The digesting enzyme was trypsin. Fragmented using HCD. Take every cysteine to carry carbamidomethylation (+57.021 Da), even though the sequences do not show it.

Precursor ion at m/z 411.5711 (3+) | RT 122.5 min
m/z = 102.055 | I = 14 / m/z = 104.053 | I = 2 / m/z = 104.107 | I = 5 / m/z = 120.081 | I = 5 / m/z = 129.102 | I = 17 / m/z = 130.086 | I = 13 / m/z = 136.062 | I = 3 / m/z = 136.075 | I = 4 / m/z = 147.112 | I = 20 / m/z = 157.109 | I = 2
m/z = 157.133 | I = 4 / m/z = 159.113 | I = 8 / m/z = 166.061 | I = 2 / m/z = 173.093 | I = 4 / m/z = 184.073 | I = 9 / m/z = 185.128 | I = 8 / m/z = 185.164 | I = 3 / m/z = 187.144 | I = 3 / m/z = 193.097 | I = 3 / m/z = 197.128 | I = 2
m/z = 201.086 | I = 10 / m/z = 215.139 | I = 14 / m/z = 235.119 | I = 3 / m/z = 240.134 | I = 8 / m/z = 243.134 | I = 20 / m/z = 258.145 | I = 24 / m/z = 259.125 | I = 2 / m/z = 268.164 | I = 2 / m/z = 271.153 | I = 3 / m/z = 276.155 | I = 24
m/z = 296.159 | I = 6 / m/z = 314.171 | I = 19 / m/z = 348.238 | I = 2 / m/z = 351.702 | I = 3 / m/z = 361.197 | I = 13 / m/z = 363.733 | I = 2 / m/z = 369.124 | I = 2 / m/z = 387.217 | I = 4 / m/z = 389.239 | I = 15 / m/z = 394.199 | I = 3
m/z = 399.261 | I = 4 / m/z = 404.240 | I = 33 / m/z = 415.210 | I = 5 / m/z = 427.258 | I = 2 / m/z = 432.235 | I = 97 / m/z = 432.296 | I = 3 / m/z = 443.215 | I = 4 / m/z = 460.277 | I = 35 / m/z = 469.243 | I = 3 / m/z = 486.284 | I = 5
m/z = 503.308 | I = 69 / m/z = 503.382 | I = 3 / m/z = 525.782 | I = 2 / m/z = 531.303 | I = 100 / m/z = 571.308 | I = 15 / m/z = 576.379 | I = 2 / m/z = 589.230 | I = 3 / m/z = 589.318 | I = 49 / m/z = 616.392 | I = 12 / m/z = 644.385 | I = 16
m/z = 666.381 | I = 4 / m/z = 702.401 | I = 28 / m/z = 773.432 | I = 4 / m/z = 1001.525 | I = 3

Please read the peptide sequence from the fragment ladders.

Precursor: m/z 411.5711; charge: 3+; neutral mass: 1231.691 Da.

Starting from water plus a proton (19.018), the y series reads from the C-terminus:
y1 147.112: +128.094 = K
y2 276.155: +129.043 = E
y3 389.239: +113.084 = L/I
y4 460.277: +71.038 = A
y5 589.318: +129.041 = E
y6 702.401: +113.083 = L/I
Final y -> MH+: 530.30 = a gap of unknown composition

Starting from a proton (1.007), the b series reads from the N-terminus:
b 361.197: +360.190 = a gap of unknown composition
b 432.235: +71.038 = A
b 531.303: +99.068 = V
b 644.385: +113.082 = L/I
b 773.432: +129.047 = E

Sequence with mass gaps: (360.190 Da)AVLEALEK. L stands for leucine or isoleucine, which have the same mass.

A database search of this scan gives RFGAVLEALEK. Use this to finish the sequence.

360.190 = RFG (calculated 360.191)
Calculated mass 1231.692 Da; observed 1231.691 Da.

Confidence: 99%
Fragment assignments: [(147.112, "y1"), (276.155, "y2"), (389.239, "y3"), (460.277, "y4"), (589.318, "y5"), (702.401, "y6"), (351.702, "y6^2"), (361.197, "b3"), (432.235, "b4"), (531.303, "b5"), (644.385, "b6"), (773.432, "b7"), (387.217, "b7^2"), (129.102, "y1-18"), (130.086, "y1-17"), (258.145, "y2-18"), (259.125, "y2-17"), (571.308, "y5-18"), (415.210, "b4-17"), (404.240, "a4"), (503.308, "a5"), (616.392, "a6"), (157.133, "internal AL-28"), (173.093, "internal EA-28"), (185.128, "internal AL"), (201.086, "internal EA"), (215.139, "internal LE-28"), (243.134, "internal LE"), (296.159, "internal LEA-18"), (314.171, "internal LEA"), (427.258, "internal LEAL"), (443.215, "internal EALE"), (102.055, "imm. E"), (120.081, "imm. F")]